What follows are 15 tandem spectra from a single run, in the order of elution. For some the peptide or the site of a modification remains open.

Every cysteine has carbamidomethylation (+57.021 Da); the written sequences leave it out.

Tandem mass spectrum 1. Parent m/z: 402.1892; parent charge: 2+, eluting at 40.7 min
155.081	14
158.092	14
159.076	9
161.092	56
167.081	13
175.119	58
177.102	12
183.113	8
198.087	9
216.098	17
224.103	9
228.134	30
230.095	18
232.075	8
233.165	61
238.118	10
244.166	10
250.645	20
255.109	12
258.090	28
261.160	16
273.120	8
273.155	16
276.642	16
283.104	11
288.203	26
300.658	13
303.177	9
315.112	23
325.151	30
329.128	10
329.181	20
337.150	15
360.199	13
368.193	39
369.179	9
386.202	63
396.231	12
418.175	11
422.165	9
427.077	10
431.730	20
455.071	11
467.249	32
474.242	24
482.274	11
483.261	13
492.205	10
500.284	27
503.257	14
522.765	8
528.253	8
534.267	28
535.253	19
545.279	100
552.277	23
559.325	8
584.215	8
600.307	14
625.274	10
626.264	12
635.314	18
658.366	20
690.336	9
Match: INTGPCAA
Probability correct: 99%
Precursor mass error: -0.6 ppm | Backbone bonds with an ion: 4 of 7 | Organism: Ruegeria pomeroyi | Precursor neutral mass: 802.364 Da
Assigned peaks: 386.202 -> b4; 161.092 -> y2; 368.193 -> b4-H2O; 228.134 -> b2; 315.112 -> int. GPC; 329.181 -> b3; 626.264 -> b6-NH3; 255.109 -> int. NTG-H2O; 418.175 -> y4; 625.274 -> b6-H2O; 329.128 -> int. PCA; 369.179 -> b4-NH3; 273.120 -> int. NTG

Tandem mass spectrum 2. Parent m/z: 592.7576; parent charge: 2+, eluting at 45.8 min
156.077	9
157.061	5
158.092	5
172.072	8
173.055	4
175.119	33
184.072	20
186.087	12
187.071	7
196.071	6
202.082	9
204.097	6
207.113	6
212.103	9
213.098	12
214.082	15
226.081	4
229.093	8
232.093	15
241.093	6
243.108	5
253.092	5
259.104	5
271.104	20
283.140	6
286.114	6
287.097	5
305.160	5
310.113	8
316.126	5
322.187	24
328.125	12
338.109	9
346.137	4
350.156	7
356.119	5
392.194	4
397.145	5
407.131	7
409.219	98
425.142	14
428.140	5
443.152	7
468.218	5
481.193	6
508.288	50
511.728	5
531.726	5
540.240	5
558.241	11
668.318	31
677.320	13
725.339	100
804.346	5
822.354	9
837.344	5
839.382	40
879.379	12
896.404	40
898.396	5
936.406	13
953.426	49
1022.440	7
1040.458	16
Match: SGSGGNGCVSFR
Probability correct: 99%
Precursor mass error: -2.8 ppm | Backbone bonds with an ion: 10 of 11 | Organism: Ruegeria pomeroyi | Precursor neutral mass: 1183.501 Da
Assigned peaks: 725.339 -> y6; 409.219 -> y3; 508.288 -> y4; 953.426 -> y9; 839.382 -> y7; 896.404 -> y8; 175.119 -> y1; 668.318 -> y5; 322.187 -> y2; 271.104 -> b4-H2O; 184.072 -> int. GSG-H2O; 1040.458 -> y10; 214.082 -> b3-H2O; 232.093 -> b3; 936.406 -> y9-NH3; 879.379 -> y8-NH3; 328.125 -> b5-H2O; 202.082 -> int. GSG; 822.354 -> y7-NH3; 229.093 -> int. GGN; 172.072 -> int. GN; 1022.440 -> y10-H2O; 443.152 -> b6-NH3; 204.097 -> a3; 286.114 -> int. GGNG; 511.728 -> y10-H2O++; 158.092 -> y1-NH3; 305.160 -> y2-NH3; 316.126 -> int. SGGN; 259.104 -> int. GSGG; 540.240 -> y11-H2O++; 392.194 -> y3-NH3; 346.137 -> b5

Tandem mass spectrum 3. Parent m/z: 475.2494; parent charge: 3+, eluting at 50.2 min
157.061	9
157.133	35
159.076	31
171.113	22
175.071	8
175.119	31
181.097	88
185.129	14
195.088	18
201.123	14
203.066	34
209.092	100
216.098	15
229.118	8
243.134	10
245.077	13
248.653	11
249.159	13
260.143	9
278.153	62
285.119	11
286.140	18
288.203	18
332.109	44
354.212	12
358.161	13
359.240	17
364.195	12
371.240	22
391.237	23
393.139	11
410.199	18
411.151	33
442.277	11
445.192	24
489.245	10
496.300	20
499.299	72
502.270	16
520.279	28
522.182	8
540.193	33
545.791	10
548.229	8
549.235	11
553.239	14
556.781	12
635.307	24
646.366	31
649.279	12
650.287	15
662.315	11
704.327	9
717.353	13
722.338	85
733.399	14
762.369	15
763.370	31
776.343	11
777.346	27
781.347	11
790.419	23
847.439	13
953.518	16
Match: IYGHGETAVHALR
Probability correct: 90%
Precursor mass error: -7.3 ppm | Backbone bonds with an ion: 6 of 12 | Organism: Ruegeria pomeroyi | Precursor neutral mass: 1422.726 Da
Assigned peaks: 175.119 -> y1; 496.300 -> y4; 288.203 -> y2; 359.240 -> y3; 953.518 -> y9; 249.159 -> a2; 364.195 -> y10+++; 248.653 -> y4++; 545.791 -> y10++
Likely interfering peptide: EPSDELMK, charge 2, m/z 474.72; its peaks: 278.153 -> y2; 391.237 -> y3; 520.279 -> y4; 635.307 -> y5; 722.338 -> y6

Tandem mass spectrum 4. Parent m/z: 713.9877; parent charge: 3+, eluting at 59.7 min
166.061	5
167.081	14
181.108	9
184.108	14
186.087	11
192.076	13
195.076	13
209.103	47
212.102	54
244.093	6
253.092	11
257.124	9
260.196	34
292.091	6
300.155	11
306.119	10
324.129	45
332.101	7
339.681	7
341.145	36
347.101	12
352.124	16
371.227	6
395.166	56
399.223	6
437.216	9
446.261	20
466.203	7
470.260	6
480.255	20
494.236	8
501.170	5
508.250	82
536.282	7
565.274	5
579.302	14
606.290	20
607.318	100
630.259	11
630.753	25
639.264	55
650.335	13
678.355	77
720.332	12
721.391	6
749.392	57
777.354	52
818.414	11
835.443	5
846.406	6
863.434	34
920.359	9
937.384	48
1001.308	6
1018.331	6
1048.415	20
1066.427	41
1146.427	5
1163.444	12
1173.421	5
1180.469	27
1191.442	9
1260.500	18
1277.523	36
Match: AHDALVAANPNECGNCGELK
Probability correct: 99%
Precursor mass error: -2.8 ppm | Backbone bonds with an ion: 16 of 19 | Organism: Ruegeria pomeroyi | Precursor neutral mass: 2138.941 Da
Assigned peaks: 607.318 -> b6; 508.250 -> b5; 678.355 -> b7; 749.392 -> b8; 395.166 -> b4; 639.264 -> y11++; 212.102 -> int. NP; 777.354 -> y7; 937.384 -> y8; 209.103 -> b2; 324.129 -> b3; 1066.427 -> y9; 341.145 -> int. PNE; 1277.523 -> y11; 260.196 -> y2; 863.434 -> b9; 1180.469 -> y10; 630.753 -> y11-NH3++; 1048.415 -> y9-H2O; 606.290 -> y5; 446.261 -> y4; 480.255 -> a5; 1260.500 -> y11-NH3; 184.108 -> int. NP-CO; 720.332 -> y6; 1163.444 -> y10-NH3; 347.101 -> int. ECG; 253.092 -> int. HD; 300.155 -> int. DAL; 630.259 -> y11-H2O++; 186.087 -> int. AN; 306.119 -> b3-H2O; 437.216 -> int. HDAL; 257.124 -> int. AAN; 181.108 -> a2; 920.359 -> y8-NH3; 339.681 -> b7++; 332.101 -> int. CGN; 846.406 -> b9-NH3; 244.093 -> int. NE; 371.227 -> y3-H2O; 399.223 -> int. DALV; 835.443 -> a9

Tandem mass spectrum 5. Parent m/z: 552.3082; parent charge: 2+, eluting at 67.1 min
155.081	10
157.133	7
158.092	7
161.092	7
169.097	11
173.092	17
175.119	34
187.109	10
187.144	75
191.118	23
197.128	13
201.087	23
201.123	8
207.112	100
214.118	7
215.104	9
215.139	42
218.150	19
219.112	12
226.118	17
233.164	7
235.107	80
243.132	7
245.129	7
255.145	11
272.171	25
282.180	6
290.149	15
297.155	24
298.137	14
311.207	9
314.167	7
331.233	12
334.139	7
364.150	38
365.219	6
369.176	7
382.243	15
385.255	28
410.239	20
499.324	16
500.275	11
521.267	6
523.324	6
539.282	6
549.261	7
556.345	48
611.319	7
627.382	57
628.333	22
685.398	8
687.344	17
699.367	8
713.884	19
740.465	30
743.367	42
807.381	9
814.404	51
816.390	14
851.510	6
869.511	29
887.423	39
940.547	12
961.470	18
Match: YAELAGPAIAK
Probability correct: 99%
Precursor mass error: -0.4 ppm | Backbone bonds with an ion: 8 of 10 | Organism: Ruegeria pomeroyi | Precursor neutral mass: 1102.602 Da
Assigned peaks: 207.112 -> a2; 235.107 -> b2; 627.382 -> y7; 556.345 -> y6; 364.150 -> b3; 740.465 -> y8; 869.511 -> y9; 297.155 -> int. AGPA; 218.150 -> y2; 226.118 -> int. AGP; 499.324 -> y5; 940.547 -> y10; 331.233 -> y3; 201.123 -> y2-NH3; 282.180 -> int. PAI
Likely interfering peptide: AAFADQDLPR, charge 2, m/z 552.28; its peaks: 175.119 -> y1; 272.171 -> y2; 290.149 -> b3; 385.255 -> y3; 743.367 -> y6; 814.404 -> y7; 961.470 -> y8

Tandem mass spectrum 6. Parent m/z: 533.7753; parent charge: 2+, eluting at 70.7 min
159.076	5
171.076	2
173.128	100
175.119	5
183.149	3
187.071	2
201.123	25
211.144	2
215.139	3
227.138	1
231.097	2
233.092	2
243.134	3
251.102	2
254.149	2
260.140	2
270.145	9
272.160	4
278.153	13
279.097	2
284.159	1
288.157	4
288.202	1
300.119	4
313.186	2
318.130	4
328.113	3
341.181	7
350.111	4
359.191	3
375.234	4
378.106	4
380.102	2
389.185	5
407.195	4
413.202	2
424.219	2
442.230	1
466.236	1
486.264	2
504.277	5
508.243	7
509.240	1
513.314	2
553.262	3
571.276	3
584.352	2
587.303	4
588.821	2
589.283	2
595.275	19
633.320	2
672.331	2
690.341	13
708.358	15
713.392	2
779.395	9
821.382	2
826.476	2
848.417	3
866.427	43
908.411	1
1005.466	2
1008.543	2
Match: SLSALSTEMK
Probability correct: 99%
Precursor mass error: -1.5 ppm | Backbone bonds with an ion: 7 of 9 | Organism: Ruegeria pomeroyi | Precursor neutral mass: 1065.536 Da
Assigned peaks: 173.128 -> a2; 866.427 -> y8; 201.123 -> b2; 595.275 -> y5; 708.358 -> y6; 278.153 -> y2; 690.341 -> y6-H2O; 779.395 -> y7; 270.145 -> b3-H2O; 508.243 -> y4; 341.181 -> b4-H2O; 389.185 -> y3-H2O; 159.076 -> int. SA; 407.195 -> y3; 288.157 -> b3; 272.160 -> int. LSA; 300.119 -> int. STE-H2O; 318.130 -> int. STE; 848.417 -> y8-H2O; 359.191 -> b4; 254.149 -> int. LSA-H2O; 231.097 -> int. TE; 260.140 -> y2-H2O

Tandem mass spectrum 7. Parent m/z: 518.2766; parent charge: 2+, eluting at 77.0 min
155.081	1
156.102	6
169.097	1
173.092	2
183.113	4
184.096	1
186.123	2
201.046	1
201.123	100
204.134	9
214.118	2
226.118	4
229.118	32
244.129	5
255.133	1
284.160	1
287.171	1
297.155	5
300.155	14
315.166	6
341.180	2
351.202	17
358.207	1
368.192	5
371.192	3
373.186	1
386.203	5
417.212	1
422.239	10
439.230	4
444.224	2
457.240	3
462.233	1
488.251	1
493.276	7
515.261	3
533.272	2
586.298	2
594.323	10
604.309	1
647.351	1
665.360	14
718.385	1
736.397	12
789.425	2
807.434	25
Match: DIAAATAAFGK
Probability correct: 99%
Precursor mass error: -1.0 ppm | Backbone bonds with an ion: 8 of 10 | Organism: Ruegeria pomeroyi | Precursor neutral mass: 1034.539 Da
Assigned peaks: 201.123 -> a2; 229.118 -> b2; 807.434 -> y9; 351.202 -> y3; 300.155 -> b3; 665.360 -> y7; 736.397 -> y8; 422.239 -> y4; 594.323 -> y6; 204.134 -> y2; 493.276 -> y5; 315.166 -> int. AAAT; 244.129 -> int. AAT; 226.118 -> int. AAT-H2O; 371.192 -> b4; 173.092 -> int. AT; 214.118 -> int. AAA; 186.123 -> y2-H2O; 789.425 -> y9-H2O; 647.351 -> y7-H2O; 718.385 -> y8-H2O; 155.081 -> int. AT-H2O

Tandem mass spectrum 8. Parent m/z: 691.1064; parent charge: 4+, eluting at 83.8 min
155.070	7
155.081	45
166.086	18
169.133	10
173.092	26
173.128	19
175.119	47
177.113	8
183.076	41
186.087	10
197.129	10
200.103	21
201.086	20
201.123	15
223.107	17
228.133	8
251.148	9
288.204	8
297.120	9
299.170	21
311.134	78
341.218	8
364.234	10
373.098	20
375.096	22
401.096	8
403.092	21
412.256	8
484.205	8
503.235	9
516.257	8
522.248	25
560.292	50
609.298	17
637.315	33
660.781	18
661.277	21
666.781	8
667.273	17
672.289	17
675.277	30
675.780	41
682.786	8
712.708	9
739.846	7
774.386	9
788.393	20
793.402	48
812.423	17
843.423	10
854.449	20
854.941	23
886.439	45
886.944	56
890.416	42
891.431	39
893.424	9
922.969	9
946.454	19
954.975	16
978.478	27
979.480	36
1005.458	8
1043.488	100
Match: EAQANLLIHPVVGM(ox)TKPGDVDHFTR
Probability correct: 90%
Precursor mass error: -1.9 ppm | Backbone bonds with an ion: 8 of 24 | Organism: Ruegeria pomeroyi | Precursor neutral mass: 2760.396 Da
Assigned peaks: 1043.488 -> y9; 311.134 -> b3-H2O; 886.944 -> y16++ 13C; 560.292 -> y4; 175.119 -> y1; 886.439 -> y16++; 183.076 -> b2-H2O; 173.092 -> a2; 522.248 -> y9++; 299.170 -> int. ANL; 201.086 -> b2; 854.449 -> y23+++; 788.393 -> y14++; 609.298 -> b6-H2O; 954.975 -> y17++; 364.234 -> int. LIH; 774.386 -> y6; 922.969 -> y17-CH4SO++; 412.256 -> int. ANLL; 484.205 -> int. PGDVD; 341.218 -> int. NLL

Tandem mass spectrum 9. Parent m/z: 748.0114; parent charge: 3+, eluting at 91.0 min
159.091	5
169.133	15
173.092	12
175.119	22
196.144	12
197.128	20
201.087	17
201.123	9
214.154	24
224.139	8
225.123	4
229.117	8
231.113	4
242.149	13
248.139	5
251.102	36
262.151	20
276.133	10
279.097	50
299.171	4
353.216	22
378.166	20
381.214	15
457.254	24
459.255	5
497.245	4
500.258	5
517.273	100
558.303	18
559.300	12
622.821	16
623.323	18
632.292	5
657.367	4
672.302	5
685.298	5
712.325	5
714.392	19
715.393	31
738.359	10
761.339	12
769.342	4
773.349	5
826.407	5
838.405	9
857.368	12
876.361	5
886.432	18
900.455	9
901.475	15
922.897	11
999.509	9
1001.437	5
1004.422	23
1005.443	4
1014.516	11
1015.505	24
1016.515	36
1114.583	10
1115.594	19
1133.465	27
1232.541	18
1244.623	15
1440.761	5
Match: QLGVMGWTHVEGADEDPSTGR
Probability correct: 99%
Precursor mass error: +0.1 ppm | Backbone bonds with an ion: 13 of 20 | Organism: Ruegeria pomeroyi | Precursor neutral mass: 2241.012 Da
Assigned peaks: 517.273 -> y5; 1133.465 -> y11; 214.154 -> a2; 1004.422 -> y10; 175.119 -> y1; 1232.541 -> y12; 381.214 -> b4-NH3; 242.149 -> b2; 857.368 -> y16++; 761.339 -> y7; 922.897 -> y17++; 224.139 -> b2-H2O; 685.298 -> y13++; 876.361 -> y8; 632.292 -> y6; 159.091 -> immonium W; 299.171 -> b3; 225.123 -> b2-NH3

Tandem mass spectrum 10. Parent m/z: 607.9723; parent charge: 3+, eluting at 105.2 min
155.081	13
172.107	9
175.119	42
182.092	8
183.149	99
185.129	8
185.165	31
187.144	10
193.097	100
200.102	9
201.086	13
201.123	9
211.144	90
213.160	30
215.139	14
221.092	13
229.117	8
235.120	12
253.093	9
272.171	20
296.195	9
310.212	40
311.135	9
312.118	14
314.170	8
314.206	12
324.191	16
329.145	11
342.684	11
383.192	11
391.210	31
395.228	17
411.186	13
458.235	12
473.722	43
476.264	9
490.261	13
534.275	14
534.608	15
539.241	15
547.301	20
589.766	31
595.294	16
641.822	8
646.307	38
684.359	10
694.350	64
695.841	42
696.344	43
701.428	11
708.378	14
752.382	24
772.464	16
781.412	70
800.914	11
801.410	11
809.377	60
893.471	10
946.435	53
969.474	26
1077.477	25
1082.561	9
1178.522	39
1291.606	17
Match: (pyro)-QAEVLAELGM(ox)PHAIGMR
Probability correct: 95%
Precursor mass error: +2.1 ppm | Backbone bonds with an ion: 8 of 16 | Organism: Ruegeria pomeroyi | Precursor neutral mass: 1820.895 Da
Assigned peaks: 781.412 -> y7; 175.119 -> y1; 391.210 -> y7++; 547.301 -> y5; 312.118 -> b3; 411.186 -> b4; 155.081 -> a2; 342.684 -> y6++; 383.192 -> a4; 684.359 -> y6; 476.264 -> y4; 182.092 -> y3++
Likely interfering peptide: GYPLVITMHDGFSVER, charge 3, m/z 607.64; its peaks: 221.092 -> b2; 490.261 -> y4; 694.350 -> y6; 809.377 -> y7; 946.435 -> y8; 1077.477 -> y9; 1178.522 -> y10; 1291.606 -> y11

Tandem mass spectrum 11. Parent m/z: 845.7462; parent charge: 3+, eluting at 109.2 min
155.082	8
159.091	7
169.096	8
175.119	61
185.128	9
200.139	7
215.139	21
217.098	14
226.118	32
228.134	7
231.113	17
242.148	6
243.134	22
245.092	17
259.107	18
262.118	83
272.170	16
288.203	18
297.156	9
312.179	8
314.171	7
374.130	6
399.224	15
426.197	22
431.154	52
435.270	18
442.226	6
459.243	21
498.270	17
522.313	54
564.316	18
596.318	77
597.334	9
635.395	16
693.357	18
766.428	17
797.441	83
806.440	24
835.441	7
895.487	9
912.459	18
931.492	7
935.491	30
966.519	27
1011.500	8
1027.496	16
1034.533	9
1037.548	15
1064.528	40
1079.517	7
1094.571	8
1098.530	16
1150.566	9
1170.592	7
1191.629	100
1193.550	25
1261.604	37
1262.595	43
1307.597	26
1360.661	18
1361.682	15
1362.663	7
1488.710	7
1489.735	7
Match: FNLTNGETGLQVYADDPQIFHR
Probability correct: 99%
Precursor mass error: -0.9 ppm | Backbone bonds with an ion: 11 of 21 | Organism: Ruegeria pomeroyi | Precursor neutral mass: 2534.217 Da
Assigned peaks: 262.118 -> b2; 797.441 -> y6; 175.119 -> y1; 1261.604 -> y10; 459.243 -> y3; 912.459 -> y7; 1360.661 -> y11; 245.092 -> b2-NH3; 1098.530 -> y9; 1027.496 -> y8; 399.224 -> y6++; 312.179 -> y2; 1488.710 -> y12

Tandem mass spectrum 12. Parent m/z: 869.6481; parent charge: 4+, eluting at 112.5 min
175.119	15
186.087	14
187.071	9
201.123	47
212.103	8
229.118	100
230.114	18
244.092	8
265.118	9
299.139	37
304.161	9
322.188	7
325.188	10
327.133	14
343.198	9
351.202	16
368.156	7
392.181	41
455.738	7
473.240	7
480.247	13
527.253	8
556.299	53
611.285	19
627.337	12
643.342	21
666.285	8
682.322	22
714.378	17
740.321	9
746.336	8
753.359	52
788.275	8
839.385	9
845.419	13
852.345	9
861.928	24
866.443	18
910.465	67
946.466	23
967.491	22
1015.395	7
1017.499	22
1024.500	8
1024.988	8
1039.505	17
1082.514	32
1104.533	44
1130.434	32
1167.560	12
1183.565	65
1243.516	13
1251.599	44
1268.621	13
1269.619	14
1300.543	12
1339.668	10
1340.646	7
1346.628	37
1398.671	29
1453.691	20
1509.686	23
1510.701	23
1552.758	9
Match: GEGVADHADYDLGQGAGFYVNATQEPWAPHFR
Probability correct: 99%
Precursor mass error: -0.6 ppm | Backbone bonds with an ion: 20 of 31 | Organism: Ruegeria pomeroyi | Precursor neutral mass: 3474.563 Da
Assigned peaks: 910.465 -> y7; 556.299 -> y4; 1251.599 -> y10-NH3; 392.181 -> int. YDL; 1130.434 -> b11; 1453.691 -> y12; 1039.505 -> y8; 175.119 -> y1; 1269.619 -> y10 13C; 186.087 -> int. GAG; 1268.621 -> y10; 1243.516 -> b12; 627.337 -> y5; 1300.543 -> b13; 1167.560 -> y9; 1339.668 -> y11; 187.071 -> b2; 1552.758 -> y13; 852.345 -> b9; 304.161 -> y7+++; 1024.500 -> y18++; 666.285 -> b7; 244.092 -> b3; 1015.395 -> b10; 455.738 -> y7++; 322.188 -> y2

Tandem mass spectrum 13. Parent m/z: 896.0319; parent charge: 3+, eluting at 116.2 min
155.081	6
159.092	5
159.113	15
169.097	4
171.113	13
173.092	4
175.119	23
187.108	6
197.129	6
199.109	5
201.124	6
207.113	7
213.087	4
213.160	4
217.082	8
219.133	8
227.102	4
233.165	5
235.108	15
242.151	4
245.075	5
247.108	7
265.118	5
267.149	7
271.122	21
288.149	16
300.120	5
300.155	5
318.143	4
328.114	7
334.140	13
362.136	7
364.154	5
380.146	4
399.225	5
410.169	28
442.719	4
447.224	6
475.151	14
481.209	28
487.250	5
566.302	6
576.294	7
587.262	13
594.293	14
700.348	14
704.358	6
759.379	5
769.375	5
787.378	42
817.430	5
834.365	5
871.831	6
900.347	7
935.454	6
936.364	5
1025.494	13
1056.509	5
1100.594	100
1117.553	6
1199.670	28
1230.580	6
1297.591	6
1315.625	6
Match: MRPSDLSPMDDYM(ox)DEAAYTDFIS
Probability correct: 50%
Close rivals: MRPSDLSPM(ox)DDYMDEAAYTDFIS - 40%
The fragments leave the site open.
Organism: Ruegeria pomeroyi | Precursor neutral mass: 2685.074 Da
Assigned peaks, taking the likeliest candidate: 787.378 -> b7; 271.122 -> b2-NH3; 288.149 -> b2; 700.348 -> b6; 587.262 -> b5; 219.133 -> y2; 900.347 -> b15++; 362.136 -> int. YTD-H2O; 201.124 -> y2-H2O; 759.379 -> a7; 364.154 -> int. TDF; 300.120 -> int. PSD; 769.375 -> b7-H2O; 442.719 -> b8++; 380.146 -> int. YTD

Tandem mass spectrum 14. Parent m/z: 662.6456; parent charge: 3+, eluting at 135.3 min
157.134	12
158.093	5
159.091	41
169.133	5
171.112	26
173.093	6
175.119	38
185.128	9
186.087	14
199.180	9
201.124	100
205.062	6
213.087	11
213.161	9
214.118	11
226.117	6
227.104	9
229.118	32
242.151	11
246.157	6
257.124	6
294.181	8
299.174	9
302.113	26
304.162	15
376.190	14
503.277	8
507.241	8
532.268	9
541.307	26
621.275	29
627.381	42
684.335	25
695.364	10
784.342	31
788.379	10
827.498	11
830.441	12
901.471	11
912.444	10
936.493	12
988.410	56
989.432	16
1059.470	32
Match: DIWDIANVAGFYNMSNR
Probability correct: 90%
Precursor mass error: +2.4 ppm | Backbone bonds with an ion: 7 of 16 | Organism: Ruegeria pomeroyi | Precursor neutral mass: 1984.915 Da
Assigned peaks: 201.124 -> a2; 159.091 -> immonium W; 175.119 -> y1; 229.118 -> b2; 1059.470 -> y9; 784.342 -> y6; 621.275 -> y5; 171.112 -> int. VA; 302.113 -> int. WD; 376.190 -> y3; 186.087 -> int. AN; 157.134 -> int. IA-CO; 214.118 -> int. NV; 185.128 -> int. IA; 507.241 -> y4; 158.093 -> y1-NH3

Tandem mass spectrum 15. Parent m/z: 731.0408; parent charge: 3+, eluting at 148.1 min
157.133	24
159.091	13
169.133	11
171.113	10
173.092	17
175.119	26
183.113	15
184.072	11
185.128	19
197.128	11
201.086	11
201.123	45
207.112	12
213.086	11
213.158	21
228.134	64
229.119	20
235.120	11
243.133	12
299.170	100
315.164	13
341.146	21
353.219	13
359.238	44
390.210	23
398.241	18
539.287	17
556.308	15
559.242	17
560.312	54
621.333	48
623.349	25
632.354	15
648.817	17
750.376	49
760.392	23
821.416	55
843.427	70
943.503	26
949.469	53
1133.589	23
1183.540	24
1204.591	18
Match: LNALSDEMLAALQAEFDALR
Probability correct: 90%
Precursor mass error: +0.7 ppm | Backbone bonds with an ion: 9 of 19 | Organism: Ruegeria pomeroyi | Precursor neutral mass: 2190.101 Da
Assigned peaks: 299.170 -> b3; 228.134 -> b2; 821.416 -> y7; 949.469 -> y8; 750.376 -> y6; 621.333 -> y5; 201.123 -> int. LS; 359.238 -> y3; 175.119 -> y1; 157.133 -> int. AL-CO; 1133.589 -> y10; 185.128 -> int. AL; 173.092 -> int. AE-CO; 183.113 -> int. LS-H2O; 201.086 -> int. AE

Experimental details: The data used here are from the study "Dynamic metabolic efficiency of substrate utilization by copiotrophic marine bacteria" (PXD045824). Organisms in this study: Alteromonas macleodii and Ruegeria pomeroyi DSS-3. Recorded for this sample: strain: DSS-3; material: cells; medium: acetate. The sample was digested using trypsin. Measured on Orbitrap Fusion.